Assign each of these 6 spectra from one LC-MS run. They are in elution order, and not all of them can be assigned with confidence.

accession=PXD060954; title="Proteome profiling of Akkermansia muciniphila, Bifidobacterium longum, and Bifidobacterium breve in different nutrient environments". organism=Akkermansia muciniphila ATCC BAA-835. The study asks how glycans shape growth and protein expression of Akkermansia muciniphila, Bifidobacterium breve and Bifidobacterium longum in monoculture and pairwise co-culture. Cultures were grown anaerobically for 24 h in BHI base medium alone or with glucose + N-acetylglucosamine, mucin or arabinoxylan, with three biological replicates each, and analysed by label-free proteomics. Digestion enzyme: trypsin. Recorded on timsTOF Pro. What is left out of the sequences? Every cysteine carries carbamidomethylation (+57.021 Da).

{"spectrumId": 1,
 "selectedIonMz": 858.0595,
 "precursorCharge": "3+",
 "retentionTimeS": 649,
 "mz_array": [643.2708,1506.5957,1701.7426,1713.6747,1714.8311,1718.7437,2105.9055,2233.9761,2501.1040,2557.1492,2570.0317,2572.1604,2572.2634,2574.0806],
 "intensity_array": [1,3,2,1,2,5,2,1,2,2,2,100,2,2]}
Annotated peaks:
643.27: y5
1506.60: y13
2105.91: y19
2233.98: y20 +Q
2501.10: y23 +PGL
2572.16: precursor
Likeliest peptide: APGLQSGMKPVPDSGEQSYHGCNR (0.60); else something else (0.40)

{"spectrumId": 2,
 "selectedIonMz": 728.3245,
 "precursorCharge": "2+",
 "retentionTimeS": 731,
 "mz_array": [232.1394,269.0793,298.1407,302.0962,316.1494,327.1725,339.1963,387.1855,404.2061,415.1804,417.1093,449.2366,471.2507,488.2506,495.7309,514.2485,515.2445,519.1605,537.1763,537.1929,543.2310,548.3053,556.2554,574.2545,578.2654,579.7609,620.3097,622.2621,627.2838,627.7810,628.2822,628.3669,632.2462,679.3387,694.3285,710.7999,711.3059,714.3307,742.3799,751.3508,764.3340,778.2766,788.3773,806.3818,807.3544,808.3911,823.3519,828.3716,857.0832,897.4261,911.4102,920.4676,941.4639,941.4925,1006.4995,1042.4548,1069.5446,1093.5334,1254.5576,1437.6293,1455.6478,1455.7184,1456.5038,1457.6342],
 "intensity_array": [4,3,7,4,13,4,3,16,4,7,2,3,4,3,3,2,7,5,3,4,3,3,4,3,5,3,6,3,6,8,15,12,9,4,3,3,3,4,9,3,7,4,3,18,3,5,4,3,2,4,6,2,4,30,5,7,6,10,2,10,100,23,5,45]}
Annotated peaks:
620.31: y5
806.38: y7 +GE
1006.50: y9 +SI
1093.53: y10 +S
627.28: y11^2 +C
537.18: b5
742.38: y7-64
788.38: y7-18
519.16: b5-18
632.25: b6-18
627.78: y11^2 M+1
Likeliest peptide: AMCSSIGENM[Oxidation]ALR (0.90)
Apparently also in the isolation window: DSIAQPDTPPSSIK, charge 2, m/z 728.37; its peaks: b3 316.15, b4 387.19, b5 515.24, y6 628.37, b8 828.37, y9 941.49, y10 1069.54

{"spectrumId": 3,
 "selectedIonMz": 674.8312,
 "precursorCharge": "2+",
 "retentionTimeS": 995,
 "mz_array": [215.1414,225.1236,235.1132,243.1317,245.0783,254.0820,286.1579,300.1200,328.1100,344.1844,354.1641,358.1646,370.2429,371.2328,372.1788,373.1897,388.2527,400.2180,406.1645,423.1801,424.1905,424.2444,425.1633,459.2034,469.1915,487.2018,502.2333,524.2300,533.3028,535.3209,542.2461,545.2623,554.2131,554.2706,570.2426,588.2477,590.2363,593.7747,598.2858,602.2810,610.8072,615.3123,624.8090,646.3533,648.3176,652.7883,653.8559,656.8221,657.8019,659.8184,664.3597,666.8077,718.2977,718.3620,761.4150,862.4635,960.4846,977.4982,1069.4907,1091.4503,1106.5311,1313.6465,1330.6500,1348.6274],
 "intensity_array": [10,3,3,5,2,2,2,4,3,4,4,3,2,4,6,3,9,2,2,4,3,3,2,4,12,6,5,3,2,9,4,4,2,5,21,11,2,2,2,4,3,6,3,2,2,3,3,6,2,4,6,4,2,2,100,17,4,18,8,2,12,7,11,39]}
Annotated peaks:
388.25: y3 +QIK
535.32: y4 +F
664.36: y5 +E
761.42: y6 +P
862.46: y7 +T
977.50: y8 +D
1106.53: y9 +E
243.13: b2 +EL
372.18: b3 +E
487.20: b4 +D
588.25: b5 +T
370.24: y3-18
646.35: y5-18
225.12: b2-18
354.16: b3-18
469.19: b4-18
570.24: b5-18
344.18: a3
459.20: a4
615.31: internal-PEFQI
Likeliest peptide: ELEDTPEFQIK (0.99)

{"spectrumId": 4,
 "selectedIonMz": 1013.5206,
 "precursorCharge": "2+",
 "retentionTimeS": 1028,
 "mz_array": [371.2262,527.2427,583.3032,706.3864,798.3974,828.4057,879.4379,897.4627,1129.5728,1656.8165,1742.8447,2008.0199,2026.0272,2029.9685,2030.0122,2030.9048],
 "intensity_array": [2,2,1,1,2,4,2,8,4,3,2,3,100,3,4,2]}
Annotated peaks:
1129.57: y11
828.41: y16^2
1742.84: y17 +S
371.23: b4
583.30: b6 +PD
798.40: b8 +SQ
897.46: b9 +V
2026.03: precursor
Likeliest peptide: LGLSPDSQVPTPEGETASLK (0.90)

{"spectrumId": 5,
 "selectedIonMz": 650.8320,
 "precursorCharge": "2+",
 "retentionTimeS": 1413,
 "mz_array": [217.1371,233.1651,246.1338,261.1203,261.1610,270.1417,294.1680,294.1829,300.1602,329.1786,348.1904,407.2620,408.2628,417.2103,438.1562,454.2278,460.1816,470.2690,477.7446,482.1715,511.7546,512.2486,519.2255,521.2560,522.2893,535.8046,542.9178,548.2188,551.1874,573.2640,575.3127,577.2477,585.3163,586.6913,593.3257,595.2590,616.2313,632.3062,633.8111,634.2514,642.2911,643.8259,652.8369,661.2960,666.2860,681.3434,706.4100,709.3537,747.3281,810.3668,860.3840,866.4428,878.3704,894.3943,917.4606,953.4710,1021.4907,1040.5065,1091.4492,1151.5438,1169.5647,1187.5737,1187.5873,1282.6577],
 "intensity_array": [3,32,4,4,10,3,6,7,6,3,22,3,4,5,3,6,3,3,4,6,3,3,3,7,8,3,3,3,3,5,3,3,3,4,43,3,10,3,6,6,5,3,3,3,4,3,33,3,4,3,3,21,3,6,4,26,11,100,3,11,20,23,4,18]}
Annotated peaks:
294.18: y2 +FK
407.26: y3 +I
522.29: y4 +D
593.33: y5 +A
706.41: y6 +I
866.44: y7 +C
953.47: y8 +S
1040.51: y9 +S
1187.57: y10 +F
261.16: b2 +LF
348.19: b3 +S
595.26: b5 +SC
894.39: b8 +IAD
575.31: y5-18
511.75: y9-18^2
512.25: y9-17^2
1169.56: y10-18
417.21: b4-18
577.25: b5-18
233.17: a2
460.18: internal-CIAD
482.17: internal-FSSC
Likeliest peptide: LFSSCIADIFK (0.99)

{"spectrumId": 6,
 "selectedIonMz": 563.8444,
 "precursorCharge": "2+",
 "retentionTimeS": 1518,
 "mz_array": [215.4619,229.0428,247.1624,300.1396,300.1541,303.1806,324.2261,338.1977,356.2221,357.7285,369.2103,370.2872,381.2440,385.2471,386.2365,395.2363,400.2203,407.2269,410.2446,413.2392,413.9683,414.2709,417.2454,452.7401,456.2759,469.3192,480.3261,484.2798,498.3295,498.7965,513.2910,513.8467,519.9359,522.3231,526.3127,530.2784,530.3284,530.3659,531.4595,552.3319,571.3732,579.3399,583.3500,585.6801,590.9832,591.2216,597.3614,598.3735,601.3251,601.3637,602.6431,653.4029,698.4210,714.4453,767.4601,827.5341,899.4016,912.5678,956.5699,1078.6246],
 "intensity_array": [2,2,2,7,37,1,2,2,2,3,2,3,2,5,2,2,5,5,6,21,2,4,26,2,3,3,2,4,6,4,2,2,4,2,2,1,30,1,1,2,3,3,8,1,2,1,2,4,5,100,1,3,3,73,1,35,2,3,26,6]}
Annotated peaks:
417.25: y3 +LER
530.33: y4 +L
601.36: y5 +A
714.45: y6 +I
357.73: y6^2
827.53: y7 +L
414.27: y7^2
956.57: y8 +E
300.15: b3 +GIE
413.24: b4 +L
597.36: b6 +IA
400.22: y3-17
583.35: y5-18
385.25: a4
Likeliest peptide: GIELIALLER (0.99)